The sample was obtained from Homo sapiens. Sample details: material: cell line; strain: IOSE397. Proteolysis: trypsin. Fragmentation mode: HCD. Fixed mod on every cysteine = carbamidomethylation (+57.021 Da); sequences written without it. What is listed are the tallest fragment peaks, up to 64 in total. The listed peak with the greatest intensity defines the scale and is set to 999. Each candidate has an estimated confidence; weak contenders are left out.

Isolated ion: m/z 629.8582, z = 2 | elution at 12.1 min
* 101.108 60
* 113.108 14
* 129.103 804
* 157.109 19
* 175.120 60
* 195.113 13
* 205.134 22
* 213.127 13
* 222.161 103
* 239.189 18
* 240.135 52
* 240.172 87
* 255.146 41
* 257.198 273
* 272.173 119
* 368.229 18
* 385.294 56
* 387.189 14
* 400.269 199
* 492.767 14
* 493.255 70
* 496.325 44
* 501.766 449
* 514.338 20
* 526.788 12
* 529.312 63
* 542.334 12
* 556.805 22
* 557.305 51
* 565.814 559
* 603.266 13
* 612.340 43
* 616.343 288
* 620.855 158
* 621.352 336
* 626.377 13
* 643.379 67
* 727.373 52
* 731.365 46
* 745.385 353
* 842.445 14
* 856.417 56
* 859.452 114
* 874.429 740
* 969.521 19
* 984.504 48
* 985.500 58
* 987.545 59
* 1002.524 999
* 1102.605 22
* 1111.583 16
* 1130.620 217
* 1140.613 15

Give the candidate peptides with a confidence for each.
#1 KKKEESEKPR (prob. 0.90)

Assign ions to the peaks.
ion	m/z
y1	175.120
y2	272.173
y3	400.269
y4	529.312
y5	616.343
y6	745.385
y7	874.429
y8	1002.524
y8(2+)	501.766
y9	1130.620
y9(2+)	565.814
b2	257.198
b3	385.294
b4	514.338
b5	643.379
b7	859.452
b8	987.545
y1-18	157.109
y2-17	255.146
y6-18	727.373
y7-18	856.417
y8-17	985.500
y8-17(2+)	493.255
y9-18(2+)	556.805
y9-17(2+)	557.305
b2-18	239.189
b2-17	240.172
b4-18	496.325
a1	101.108
parent-18(2+)	620.855
parent-17(2+)	621.352
internal KEE	387.189

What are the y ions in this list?
y1, y2, y3, y4, y5, y6, y7, y8 and y9.

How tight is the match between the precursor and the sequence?
The mass error is -1.8 ppm, as the calculated m/z is 629.8593.

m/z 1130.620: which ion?
The ion y9 gives the peak at m/z 1130.620; it corresponds to the last 9 residues (KKEESEKPR), charge 1+.